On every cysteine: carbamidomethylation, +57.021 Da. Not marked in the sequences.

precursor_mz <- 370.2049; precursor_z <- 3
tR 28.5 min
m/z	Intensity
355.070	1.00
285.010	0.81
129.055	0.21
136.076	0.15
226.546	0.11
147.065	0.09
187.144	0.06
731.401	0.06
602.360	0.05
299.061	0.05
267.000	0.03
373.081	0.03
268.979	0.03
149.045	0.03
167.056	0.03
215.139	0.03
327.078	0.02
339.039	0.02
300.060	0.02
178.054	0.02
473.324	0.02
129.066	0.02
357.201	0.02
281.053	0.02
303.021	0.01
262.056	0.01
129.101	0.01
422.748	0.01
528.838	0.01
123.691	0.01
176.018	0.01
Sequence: YTLEEGLRK - 0.90
Elemental formula: C49H81N13O16
Calculated mass: 1107.5924 Da
Error: +0.4 ppm
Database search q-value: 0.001
Residues whose order the peaks leave open: Y1-T2, G6-K9
Peak annotations: y1-H2O 129.101, Y immonium 136.076, y6-H2O^2 357.201, y7^2 422.748, y4 473.324, y5 602.360, y6 731.401

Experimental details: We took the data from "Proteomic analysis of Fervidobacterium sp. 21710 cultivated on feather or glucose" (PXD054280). Sample conditions: organism: Fervidobacterium sp; strain: DSM 21710; genome: CP126500. Cleaved with trypsin. Spectrometer: Orbitrap Exploris 480.